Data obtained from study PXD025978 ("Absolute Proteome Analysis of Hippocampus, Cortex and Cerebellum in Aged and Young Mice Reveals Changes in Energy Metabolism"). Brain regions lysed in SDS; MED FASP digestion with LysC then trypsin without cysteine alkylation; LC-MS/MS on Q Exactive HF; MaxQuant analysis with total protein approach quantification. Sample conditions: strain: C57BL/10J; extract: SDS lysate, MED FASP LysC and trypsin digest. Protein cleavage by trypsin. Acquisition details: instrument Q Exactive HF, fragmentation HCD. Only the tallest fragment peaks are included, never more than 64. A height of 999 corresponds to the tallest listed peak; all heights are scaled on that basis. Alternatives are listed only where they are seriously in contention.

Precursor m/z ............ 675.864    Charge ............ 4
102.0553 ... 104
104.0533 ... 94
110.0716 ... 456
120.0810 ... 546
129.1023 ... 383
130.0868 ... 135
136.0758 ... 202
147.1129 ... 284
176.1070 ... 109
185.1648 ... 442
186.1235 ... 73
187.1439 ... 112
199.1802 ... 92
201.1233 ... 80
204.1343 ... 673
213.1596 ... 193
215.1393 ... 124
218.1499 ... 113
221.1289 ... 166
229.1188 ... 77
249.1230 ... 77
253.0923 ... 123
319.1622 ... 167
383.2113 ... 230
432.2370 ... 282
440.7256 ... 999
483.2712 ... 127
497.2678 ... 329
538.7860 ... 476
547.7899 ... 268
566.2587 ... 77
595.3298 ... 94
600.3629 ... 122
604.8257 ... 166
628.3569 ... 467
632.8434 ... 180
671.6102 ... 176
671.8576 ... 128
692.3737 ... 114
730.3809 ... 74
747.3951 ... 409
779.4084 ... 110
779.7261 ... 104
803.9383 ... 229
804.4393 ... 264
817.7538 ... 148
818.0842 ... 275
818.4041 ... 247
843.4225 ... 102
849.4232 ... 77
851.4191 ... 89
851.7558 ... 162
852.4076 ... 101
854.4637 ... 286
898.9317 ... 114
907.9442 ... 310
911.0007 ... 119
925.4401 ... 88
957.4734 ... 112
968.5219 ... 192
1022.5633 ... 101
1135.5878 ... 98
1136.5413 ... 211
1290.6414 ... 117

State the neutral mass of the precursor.
Applying (m/z − 1.00728) × 4 yields 2699.427 Da.

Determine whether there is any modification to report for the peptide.
None to report.

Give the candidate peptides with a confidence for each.
RFQPVHDLTIGVEFGARMITIDGK (99%)

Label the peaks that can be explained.
147.11: y1 | 204.13: y2 | 319.16: y3 | 604.83: y11++ | 747.40: y14++ | 803.94: y15++ | 854.46: y16++ | 911.00: y17++ | 968.52: y18++ | 432.24: b3 | 628.36: b5 | 383.21: b6++ | 440.73: b7++ | 497.27: b8++ | 547.79: b9++ | 632.84: b11++ | 129.10: y1-H2O | 130.09: y1-NH3 | 186.12: y2-H2O | 538.79: b9-H2O++ | 595.33: b10-H2O++ | 600.36: a5 | 671.61: precursor-NH3++++ | 187.14: LT-CO internal | 201.12: DL-CO internal | 215.14: LT internal | 229.12: DL internal | 253.09: HD internal | 102.06: immonium E | 104.05: immonium M | 110.07: immonium H | 120.08: immonium F | 671.86: precursor-NH3++++ isotope | 804.44: y15++ isotope

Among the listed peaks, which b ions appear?
b3, b5, b6, b7, b8, b9 and b11.

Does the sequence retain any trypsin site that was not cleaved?
No cut occurred after R1 and R17, so the count is 2.